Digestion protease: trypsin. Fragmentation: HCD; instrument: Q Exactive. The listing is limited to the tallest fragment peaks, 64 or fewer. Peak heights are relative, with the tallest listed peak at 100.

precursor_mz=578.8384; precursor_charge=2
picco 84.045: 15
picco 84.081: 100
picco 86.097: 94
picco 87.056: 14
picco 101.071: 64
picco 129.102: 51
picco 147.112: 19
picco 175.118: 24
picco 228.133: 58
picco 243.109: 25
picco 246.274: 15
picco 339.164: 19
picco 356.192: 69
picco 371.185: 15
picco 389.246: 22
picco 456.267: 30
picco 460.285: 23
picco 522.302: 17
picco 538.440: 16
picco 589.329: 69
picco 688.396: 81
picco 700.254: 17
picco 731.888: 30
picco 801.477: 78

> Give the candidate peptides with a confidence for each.
LNQLVEAK(gg)K, probability 99%

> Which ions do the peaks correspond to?
147.112	y1
389.246	y2
460.285	y3
589.329	y4
688.396	y5
801.477	y6
228.133	b2
356.192	b3
129.102	y1-H2O
456.267	y7-H2O²⁺
339.164	b3-NH3
243.109	int(NQ)
84.045	imm(E-H2O)
84.081	imm(K-NH3)
86.097	imm(L/I)
87.056	imm(N)
101.071	imm(Q)

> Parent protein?
Cell division cycle protein 23 homolog (Cdc23, Q8BGZ4), residues 446 to 454.